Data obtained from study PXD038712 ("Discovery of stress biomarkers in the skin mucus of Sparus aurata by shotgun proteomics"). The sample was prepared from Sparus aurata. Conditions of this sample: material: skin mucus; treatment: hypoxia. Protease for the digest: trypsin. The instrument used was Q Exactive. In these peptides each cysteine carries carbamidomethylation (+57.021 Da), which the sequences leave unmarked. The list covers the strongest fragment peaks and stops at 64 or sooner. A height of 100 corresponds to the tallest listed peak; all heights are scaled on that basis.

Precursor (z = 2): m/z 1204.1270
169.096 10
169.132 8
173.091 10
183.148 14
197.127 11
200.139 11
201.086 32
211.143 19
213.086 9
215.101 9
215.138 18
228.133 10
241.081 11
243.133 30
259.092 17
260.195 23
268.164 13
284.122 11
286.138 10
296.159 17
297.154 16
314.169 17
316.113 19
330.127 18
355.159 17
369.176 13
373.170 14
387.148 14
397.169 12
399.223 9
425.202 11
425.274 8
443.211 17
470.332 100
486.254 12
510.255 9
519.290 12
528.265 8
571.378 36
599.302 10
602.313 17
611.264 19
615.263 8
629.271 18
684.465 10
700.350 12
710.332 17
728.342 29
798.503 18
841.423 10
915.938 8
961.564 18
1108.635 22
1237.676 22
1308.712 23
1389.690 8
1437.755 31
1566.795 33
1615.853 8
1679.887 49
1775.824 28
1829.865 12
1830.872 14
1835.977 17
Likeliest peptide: ELAEEGVLEEAEFYNITPLIK
Estimated probability: 90%
Mods: none; Molecular formula: C110H171N23O37; Calculated mass: 2406.2206 Da; Matched intensity: 73%; Bonds covered: 17 of 20; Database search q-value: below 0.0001; Order taken from the database: E1-L2, P18-L19, I20-K21
Identified fragments: [(173.091, "internal AE-CO"), (183.148, "internal PL-CO"), (200.139, "internal NI-CO"), (201.086, "internal AE"), (211.143, "internal PL"), (215.138, "a2"), (228.133, "internal NI"), (241.081, "internal EE-H2O"), (243.133, "b2"), (259.092, "internal EE"), (260.195, "y2"), (286.138, "internal EGV"), (296.159, "b3-H2O"), (314.169, "b3"), (316.113, "internal EEG"), (330.127, "internal AEE"), (387.148, "internal AEEG"), (399.223, "internal EGVL"), (425.202, "b4-H2O"), (425.274, "internal ITPL"), (443.211, "b4"), (470.332, "y4"), (571.378, "y5"), (611.264, "b6-H2O"), (629.271, "b6"), (684.465, "y6"), (700.350, "a7"), (710.332, "b7-H2O"), (728.342, "b7"), (798.503, "y7"), (841.423, "b8"), (961.564, "y8"), (1108.635, "y9"), (1237.676, "y10"), (1308.712, "y11"), (1437.755, "y12"), (1566.795, "y13"), (1679.887, "y14"), (1835.977, "y16")]